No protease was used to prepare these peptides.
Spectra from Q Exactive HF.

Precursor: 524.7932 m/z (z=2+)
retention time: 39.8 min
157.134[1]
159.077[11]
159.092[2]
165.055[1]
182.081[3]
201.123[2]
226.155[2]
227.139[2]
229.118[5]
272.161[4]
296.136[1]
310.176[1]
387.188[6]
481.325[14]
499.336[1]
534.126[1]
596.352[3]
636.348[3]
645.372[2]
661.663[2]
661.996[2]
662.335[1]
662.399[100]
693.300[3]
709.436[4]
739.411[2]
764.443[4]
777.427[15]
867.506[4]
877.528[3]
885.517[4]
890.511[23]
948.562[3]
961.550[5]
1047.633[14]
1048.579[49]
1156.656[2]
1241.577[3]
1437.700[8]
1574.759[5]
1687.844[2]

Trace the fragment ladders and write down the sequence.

Since the precursor at m/z 524.7932 has charge 2+, its neutral mass is 1047.572 Da.

y series | from C-terminus | start H2O + H+ (19.018):
y1 182.081: +163.063 = Y
y2 310.176: +128.095 = K
y? 662.399: +352.223 = an unresolved gap
y? 777.427: +115.028 = D
y? 890.511: +113.084 = L/I
y? 961.550: +71.039 = A
Last y ion to MH+: 87.03 = S

For the b series, read from the N-terminus and start from a proton (1.007):
b2 159.077: +158.070 = possibly A + S, or G + T (order not shown)
b3 272.161: +113.084 = L/I
b4 387.188: +115.027 = D
b? 739.411: +352.223 = an unresolved gap
b? 867.506: +128.095 = K
MH+ minus water minus the last b ion: 163.06 = Y

Combined: SALD<352.223>KY. These steps give only the mass of each gap. L is written for L/I.

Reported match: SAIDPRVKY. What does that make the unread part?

352.223 = PRV (calculated 352.222)
Its calculated mass is 1047.571 Da, and the precursor gives 1047.572.

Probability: 99%
Identified fragments: 182.081 -> y1 | 310.176 -> y2 | 662.399 -> y5 | 777.427 -> y6 | 890.511 -> y7 | 961.550 -> y8 | 159.077 -> b2 | 272.161 -> b3 | 387.188 -> b4 | 739.411 -> b7 | 867.506 -> b8 | 645.372 -> y5-NH3 | 1048.579 -> parent | 201.123 -> int(ID-CO) | 229.118 -> int(ID) | 481.325 -> int(PRVK)